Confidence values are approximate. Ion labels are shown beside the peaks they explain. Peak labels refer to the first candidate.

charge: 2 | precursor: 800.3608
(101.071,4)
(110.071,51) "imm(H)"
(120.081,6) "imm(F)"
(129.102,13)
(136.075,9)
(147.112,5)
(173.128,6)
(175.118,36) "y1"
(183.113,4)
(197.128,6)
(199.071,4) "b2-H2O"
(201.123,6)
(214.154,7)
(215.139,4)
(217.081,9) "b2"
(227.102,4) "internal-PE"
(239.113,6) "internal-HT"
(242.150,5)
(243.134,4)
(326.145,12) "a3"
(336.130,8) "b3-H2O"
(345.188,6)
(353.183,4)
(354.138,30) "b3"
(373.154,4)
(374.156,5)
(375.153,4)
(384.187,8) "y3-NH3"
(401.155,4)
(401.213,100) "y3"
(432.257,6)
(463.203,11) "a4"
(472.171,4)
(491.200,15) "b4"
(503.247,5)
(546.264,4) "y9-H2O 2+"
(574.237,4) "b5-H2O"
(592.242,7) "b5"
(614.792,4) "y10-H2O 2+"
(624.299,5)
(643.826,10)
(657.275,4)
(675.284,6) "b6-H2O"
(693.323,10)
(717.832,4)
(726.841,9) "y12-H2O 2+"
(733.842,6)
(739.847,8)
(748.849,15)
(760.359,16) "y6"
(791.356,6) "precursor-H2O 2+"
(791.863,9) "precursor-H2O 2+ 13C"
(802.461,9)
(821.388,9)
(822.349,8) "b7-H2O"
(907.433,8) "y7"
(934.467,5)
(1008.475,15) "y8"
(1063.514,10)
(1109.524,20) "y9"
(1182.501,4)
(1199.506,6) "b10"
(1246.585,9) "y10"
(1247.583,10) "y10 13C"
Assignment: [Acetyl]-SSHHTTFPFDPER, 99%
Mods: acetylation on the N-terminus; Molecular formula: C71H98N20O23; Cleavages seen: 8 of 12; Taxon: Homo sapiens; Observed mass: 1598.707 Da

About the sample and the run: Species: Homo sapiens. Acquired with HCD fragmentation.